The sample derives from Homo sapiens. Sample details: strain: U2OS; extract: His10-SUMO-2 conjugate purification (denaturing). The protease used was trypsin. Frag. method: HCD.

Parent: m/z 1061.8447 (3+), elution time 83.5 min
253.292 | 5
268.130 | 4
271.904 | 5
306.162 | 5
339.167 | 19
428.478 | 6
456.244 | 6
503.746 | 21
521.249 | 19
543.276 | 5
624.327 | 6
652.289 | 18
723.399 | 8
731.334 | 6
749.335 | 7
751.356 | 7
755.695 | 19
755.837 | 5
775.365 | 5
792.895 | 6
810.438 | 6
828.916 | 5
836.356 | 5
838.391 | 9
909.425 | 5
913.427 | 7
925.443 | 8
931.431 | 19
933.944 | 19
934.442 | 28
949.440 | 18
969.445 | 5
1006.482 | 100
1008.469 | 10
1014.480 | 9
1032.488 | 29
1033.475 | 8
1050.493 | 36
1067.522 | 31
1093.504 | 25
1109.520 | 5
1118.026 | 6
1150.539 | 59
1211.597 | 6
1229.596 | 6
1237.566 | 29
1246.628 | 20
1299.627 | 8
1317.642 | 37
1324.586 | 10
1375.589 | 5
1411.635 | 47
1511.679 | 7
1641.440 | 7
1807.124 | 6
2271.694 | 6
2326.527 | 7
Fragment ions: 306.162 (y2 +MR); 521.249 (y4 +TN); 652.289 (y5 +M); 751.356 (y6 +V); 838.391 (y7 +S); 909.425 (y8 +A); 1006.482 (y9 +P); 503.746 (y9^2+); 1093.504 (y10 +S); 1150.539 (y11 +G); 1237.566 (y12 +S); 1324.586 (y13 +S); 1411.635 (y14 +S); 933.944 (y19^2+); 969.445 (y20^2+ +A); 1067.522 (y22^2+ +PV); 1118.026 (y23^2+ +T); 749.335 (b8); 836.356 (b9 +S); 949.440 (b10 +I); 1050.493 (b11 +T); 1246.628 (b13 +PV); 1317.642 (b14 +A); 1109.520 (y23-17^2+); 731.334 (b8-18); 931.431 (b10-18); 1032.488 (b11-18); 1299.627 (b14-18); 456.244 (int PTSAV); 543.276 (int PTSAVS); 934.442 (y19^2+ M+1)
Candidate peptides: {"LSTTGSSDSITPVAPTSAVSSSGSPASVMTNMR": "secure, 99%"}
Modified residues: none
Molecular formula: C129H219N37O52S2
Precursor mass error: +1.6 ppm
Explained intensity: 77%
Backbone bonds with an ion: 18 of 32
Protein match: TSC22 domain family protein 1 (TSC22D1, Q15714)
Precursor neutral mass: 3182.512 Da